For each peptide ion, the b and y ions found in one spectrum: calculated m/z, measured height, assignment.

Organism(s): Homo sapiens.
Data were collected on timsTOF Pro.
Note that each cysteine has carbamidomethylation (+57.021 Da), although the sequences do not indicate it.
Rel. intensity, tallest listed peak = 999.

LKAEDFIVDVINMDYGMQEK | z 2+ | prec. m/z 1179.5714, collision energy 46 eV
BEGIN PEAKS
557.293;999 b5
755.339;638 y6
817.445;372 b7
870.366;935 y7
1115.450;500 y9
1130.609;638 b10
1243.693;606 b11
1442.629;861 y12
END PEAKS

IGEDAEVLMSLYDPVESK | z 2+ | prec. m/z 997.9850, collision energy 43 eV
BEGIN PEAKS
234.145;939 y2
415.182;999 b4
486.219;869 b5
559.309;210 y5
615.262;639 b6
674.336;939 y6
714.330;609 b7
827.415;460 b8
837.399;460 y7
950.483;829 y8
958.455;709 b9
1037.515;889 y9
1158.571;310 b11
1168.555;549 y10
1281.640;659 y11
END PEAKS

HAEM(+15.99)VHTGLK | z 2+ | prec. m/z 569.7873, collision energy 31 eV
BEGIN PEAKS
317.218;563 y3
338.146;598 b3
418.266;725 y4
485.181;619 b4
555.325;999 y5
584.250;506 b5
721.309;535 b6
801.429;999 y7
930.471;450 y8
992.462;746 b9
1001.508;514 y9
END PEAKS

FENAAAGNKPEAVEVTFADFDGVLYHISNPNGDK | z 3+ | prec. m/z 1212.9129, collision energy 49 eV
BEGIN PEAKS
391.161;444 b3
731.332;386 y7
764.873;555 y14^2
775.337;263 b8
814.899;999 b16^2
844.416;567 y8
888.434;421 b17^2
903.432;286 b9
981.466;397 b19^2
981.475;888 y9
1169.553;298 y21^2
1219.087;58 y22^2
1367.653;573 y25^2
1413.712;391 y13
1428.675;444 b14
1628.792;427 b16
END PEAKS

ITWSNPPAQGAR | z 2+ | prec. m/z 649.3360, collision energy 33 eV
BEGIN PEAKS
303.178;155 y3
401.218;191 b3
431.236;123 y4
488.250;232 b4
502.273;232 y5
599.326;335 y6
602.293;266 b5
696.379;999 y7
699.346;114 b6
810.422;426 y8
867.436;109 b8
897.454;510 y9
995.495;357 b9
1083.533;214 y10
1184.581;46 y11
END PEAKS

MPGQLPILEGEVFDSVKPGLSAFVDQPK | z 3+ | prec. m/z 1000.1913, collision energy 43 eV
BEGIN PEAKS
372.224;197 y3
414.181;414 b4
487.251;401 y4
527.265;999 b5
579.811;394 y11^2
624.317;226 b6
643.859;359 y12^2
693.393;372 y13^2
733.388;158 y6
736.909;320 y14^2
737.401;298 b7
804.425;327 y7
850.486;175 b8
867.957;288 y16^2
891.457;149 y8
917.491;330 y17^2
969.506;252 b18^2
979.528;162 b9
982.012;220 y18^2
1004.541;116 y9
1010.523;252 y19^2
1036.550;291 b10
1061.563;123 y10
1075.044;307 y20^2
1131.586;369 y21^2
1158.615;259 y11
1165.592;356 b11
1207.127;168 b23^2
1236.655;511 y23^2
1264.661;259 b12
1286.710;236 y12
1293.197;200 y24^2
1378.204;220 b26^2
1385.737;246 y26^2
1385.779;223 y13
1472.811;171 y14
END PEAKS

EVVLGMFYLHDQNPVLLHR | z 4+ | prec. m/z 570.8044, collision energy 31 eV
BEGIN PEAKS
312.178;443 y2
328.187;561 b3
425.262;413 y3
538.346;999 y4
595.307;497 b10^2
614.831;428 y10^2
637.414;537 y5
671.373;586 y11^2
734.467;458 y6
848.510;482 y7
920.470;541 y15^2
976.569;389 y8
1053.546;335 b18^2
1091.596;335 y9
1228.655;344 y10
END PEAKS

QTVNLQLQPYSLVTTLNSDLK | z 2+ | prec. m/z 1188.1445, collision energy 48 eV
BEGIN PEAKS
329.182;413 b3
443.225;785 b4
462.256;393 y4
556.309;593 b5
576.299;407 y5
684.367;772 b6
689.383;710 y6
790.430;420 y7
797.452;462 b7
891.478;475 y8
925.510;455 b8
990.547;324 y9
1190.663;999 y11
1272.658;303 b11
1353.726;510 y12
1385.742;344 b12
1450.779;627 y13
1484.811;193 b13
1578.837;186 y14
END PEAKS

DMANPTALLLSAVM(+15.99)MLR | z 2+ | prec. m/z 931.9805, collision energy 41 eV
BEGIN PEAKS
318.112;563 b3
432.155;535 b4
529.208;380 b5
566.279;289 y4
665.347;549 y5
701.292;500 b7
736.384;295 y6
814.376;260 b8
823.416;506 y7
927.460;999 b9
936.501;549 y8
1040.544;584 b10
1049.585;267 y9
1127.577;563 b11
1162.669;63 y10
1233.706;295 y11
1297.682;253 b13
1334.753;549 y12
1431.806;549 y13
END PEAKS